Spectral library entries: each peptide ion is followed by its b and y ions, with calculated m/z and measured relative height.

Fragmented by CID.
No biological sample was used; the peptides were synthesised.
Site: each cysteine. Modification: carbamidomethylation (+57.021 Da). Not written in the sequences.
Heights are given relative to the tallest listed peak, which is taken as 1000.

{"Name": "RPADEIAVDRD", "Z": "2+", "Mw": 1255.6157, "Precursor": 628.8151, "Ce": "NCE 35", "ions": [[254.161, 163, "b2"], [290.146, 512, "y2"], [325.198, 47, "b3"], [405.173, 47, "y3"], [440.225, 977, "b4"], [484.246, 23, "b9^2"], [504.241, 23, "y4"], [550.765, 116, "y10^2"], [562.296, 768, "b10^2"], [569.268, 209, "b5"], [575.278, 116, "y5"], [682.352, 116, "b6"], [688.362, 302, "y6"], [753.389, 209, "b7"], [817.405, 1000, "y7"], [852.457, 302, "b8"], [932.432, 140, "y8"], [967.484, 860, "b9"], [1003.469, 279, "y9"], [1100.522, 349, "y10"]]}

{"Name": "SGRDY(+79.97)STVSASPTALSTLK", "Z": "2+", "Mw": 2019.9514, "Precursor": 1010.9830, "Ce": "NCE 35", "ions": [[301.162, 20, "b3"], [361.245, 70, "y3"], [416.189, 220, "b4"], [448.277, 250, "y4"], [459.269, 20, "y9^2"], [494.787, 20, "y10^2"], [517.203, 20, "b9^2"], [538.303, 20, "y11^2"], [561.361, 200, "y5"], [596.238, 40, "b11^2"], [632.398, 140, "y6"], [638.361, 20, "y13^2"], [659.219, 70, "b5"], [681.877, 40, "y14^2"], [695.288, 40, "b13^2"], [730.806, 130, "b14^2"], [733.445, 110, "y7"], [746.250, 50, "b6"], [787.348, 90, "b15^2"], [803.392, 110, "y15^2"], [830.498, 1000, "y8"], [830.864, 140, "b16^2"], [847.298, 110, "b7"], [860.906, 40, "y16^2"], [881.388, 80, "b17^2"], [917.530, 730, "y9"], [937.930, 70, "b18^2"], [938.956, 510, "y17^2"], [946.367, 780, "b8"], [967.467, 130, "y18^2"], [988.567, 560, "y10"], [1033.399, 120, "b9"], [1075.599, 920, "y11"], [1104.436, 340, "b10"], [1174.668, 420, "y12"], [1191.468, 370, "b11"], [1275.715, 100, "y13"], [1288.521, 30, "b12"], [1362.747, 70, "y14"], [1389.568, 80, "b13"], [1460.605, 150, "b14"], [1573.689, 420, "b15"], [1605.777, 160, "y15"], [1660.721, 20, "b16"], [1720.804, 80, "y16"], [1761.769, 20, "b17"], [1874.853, 40, "b18"]]}

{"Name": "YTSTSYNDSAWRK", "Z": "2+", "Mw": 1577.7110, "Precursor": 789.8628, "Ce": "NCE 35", "ions": [[265.118, 69, "b2"], [303.214, 57, "y2"], [352.150, 11, "b3"], [438.720, 23, "y7^2"], [453.198, 23, "b4"], [489.293, 126, "y3"], [520.251, 57, "y8^2"], [540.230, 11, "b5"], [560.330, 92, "y4"], [563.767, 80, "y9^2"], [614.291, 230, "y10^2"], [647.362, 896, "y5"], [657.807, 1000, "y11^2"], [703.293, 34, "b6"], [708.331, 368, "y12^2"], [716.810, 80, "b12^2"], [762.389, 253, "y6"], [817.336, 11, "b7"], [876.432, 425, "y7"], [932.363, 241, "b8"], [1019.395, 11, "b9"], [1039.496, 414, "y8"], [1090.432, 11, "b10"], [1126.528, 379, "y9"], [1227.575, 115, "y10"], [1314.607, 253, "y11"], [1415.655, 11, "y12"], [1432.613, 69, "b12"]]}